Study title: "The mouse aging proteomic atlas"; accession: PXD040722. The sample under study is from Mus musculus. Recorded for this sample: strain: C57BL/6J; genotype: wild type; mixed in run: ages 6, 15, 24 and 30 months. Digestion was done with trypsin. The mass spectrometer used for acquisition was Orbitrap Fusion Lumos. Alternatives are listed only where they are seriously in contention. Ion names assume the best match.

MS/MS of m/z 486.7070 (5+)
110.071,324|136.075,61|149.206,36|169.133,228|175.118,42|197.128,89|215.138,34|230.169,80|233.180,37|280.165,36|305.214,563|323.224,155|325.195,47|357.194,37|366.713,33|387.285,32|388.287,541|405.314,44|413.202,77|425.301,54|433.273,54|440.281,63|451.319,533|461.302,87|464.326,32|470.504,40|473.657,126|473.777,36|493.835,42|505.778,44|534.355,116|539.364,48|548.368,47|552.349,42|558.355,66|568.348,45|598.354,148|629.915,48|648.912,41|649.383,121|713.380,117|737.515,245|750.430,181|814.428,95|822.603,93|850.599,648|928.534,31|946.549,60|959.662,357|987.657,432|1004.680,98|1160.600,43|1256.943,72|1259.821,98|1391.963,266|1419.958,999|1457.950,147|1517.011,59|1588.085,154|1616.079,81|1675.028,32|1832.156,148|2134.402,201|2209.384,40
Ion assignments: y1 451.319; y2 598.354; y3 713.380; y3^2 357.194; y4 814.428; y6^2 505.778; b1 737.515; b2 850.599; b3 987.657; b4 1419.958; b5 1517.011; b6 1616.079; b6^3 539.364; b8 1832.156; y2-64 534.355; y3-64 649.383; y3-64^2 325.195; y4-64 750.430; y6-64 946.549; y6-64^2 473.777; a2 822.603; a3 959.662; a4 1391.963; a6 1588.085; int. PV-28 169.133; int. PV 197.128; int. PVTD 413.202; immonium H 110.071; intact tag 305.214
Leading candidate: (+304.21)-K(+304.21)LHK(+304.21)PVTDM(+15.99)K(+304.21)
Chance of being right: 99%
Modified residues: a TMTpro tag on the N-terminus, a TMTpro tag on K1, a TMTpro tag on K4, oxidation on M9 and a TMTpro tag on K10
Molecular formula: C85[13C]28H193N19[15N]8O27S
Monoisotopic mass: 2428.4982 Da
Mass error: +0.2 ppm
Matched intensity: 70%
Backbone bonds with an ion: 9 of 9
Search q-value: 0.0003
Precursor neutral mass: 2428.499 Da